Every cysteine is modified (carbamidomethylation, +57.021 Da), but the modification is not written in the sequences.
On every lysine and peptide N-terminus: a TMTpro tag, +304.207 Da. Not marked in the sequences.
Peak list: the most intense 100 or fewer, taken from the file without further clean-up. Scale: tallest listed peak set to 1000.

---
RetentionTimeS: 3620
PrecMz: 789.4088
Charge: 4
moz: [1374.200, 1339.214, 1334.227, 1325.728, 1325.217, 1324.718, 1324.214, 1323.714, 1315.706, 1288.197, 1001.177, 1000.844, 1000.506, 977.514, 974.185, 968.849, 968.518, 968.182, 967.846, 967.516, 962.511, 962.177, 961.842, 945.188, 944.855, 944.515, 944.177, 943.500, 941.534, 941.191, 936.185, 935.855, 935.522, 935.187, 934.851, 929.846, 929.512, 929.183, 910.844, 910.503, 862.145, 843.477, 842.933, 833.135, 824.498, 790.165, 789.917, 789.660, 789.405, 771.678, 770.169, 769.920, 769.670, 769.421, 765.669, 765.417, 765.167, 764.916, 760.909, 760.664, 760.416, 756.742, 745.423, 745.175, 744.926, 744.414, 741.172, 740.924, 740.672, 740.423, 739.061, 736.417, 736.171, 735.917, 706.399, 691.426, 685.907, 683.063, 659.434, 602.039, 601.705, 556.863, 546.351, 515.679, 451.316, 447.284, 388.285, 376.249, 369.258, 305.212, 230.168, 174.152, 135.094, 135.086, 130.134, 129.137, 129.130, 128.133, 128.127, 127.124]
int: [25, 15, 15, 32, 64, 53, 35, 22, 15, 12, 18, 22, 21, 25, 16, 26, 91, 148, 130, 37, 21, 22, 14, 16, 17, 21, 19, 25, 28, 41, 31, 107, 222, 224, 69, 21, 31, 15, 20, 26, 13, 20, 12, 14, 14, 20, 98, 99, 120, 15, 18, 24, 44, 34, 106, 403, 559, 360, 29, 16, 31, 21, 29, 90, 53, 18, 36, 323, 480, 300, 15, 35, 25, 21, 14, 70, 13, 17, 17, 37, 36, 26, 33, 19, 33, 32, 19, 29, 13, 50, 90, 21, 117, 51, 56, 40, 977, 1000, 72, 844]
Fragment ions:
451.316  y1 +K
556.863  y5 2+
515.679  y6 3+ +K
601.705  y8 3+ +EE
683.063  y10 3+ +ED
376.249  b1 +A
447.284  b2 +A
546.351  b3 +V
659.434  b4 +L
843.477  b6-H3PO4
764.916  parent-H3PO4 4+
789.405  parent 4+
305.212  intact tag
127.124  tag reporter
128.127  tag reporter
128.133  tag reporter
129.130  tag reporter
129.137  tag reporter
130.134  tag reporter
602.039  y8 3+ isotope
765.167  parent-H3PO4 4+ isotope
765.417  parent-H3PO4 4+ 2nd isotope
765.669  parent-H3PO4 4+ 3rd isotope
789.660  parent 4+ isotope
789.917  parent 4+ 2nd isotope
790.165  parent 4+ 3rd isotope
Suggested sequence: AAVLS(+79.97)DS(+79.97)EDEEKASAKK
Confidence: 95%
PTMs: phosphorylation on S5 and phosphorylation on S7
Calculated mass: 3153.6354 Da
Precursor mass error: -9.3 ppm
Matched intensity: 56%
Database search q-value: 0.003
Neutral mass: 3153.606 Da
Order not shown by the fragments: S5-S7, E8-D9, A13-K16

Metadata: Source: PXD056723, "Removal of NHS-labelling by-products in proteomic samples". The study's record names Homo sapiens and Bos taurus. Sample conditions: strain: Expi293; material: cell line tryptic peptides; treatment: pooled quench conditions; extract: phosphopeptide enriched (Zr IMAC); pooled channels: Tris, hydroxylamine, methylamine quench. The protease used was trypsin. Which instrument and fragmentation? Orbitrap Ascend and HCD.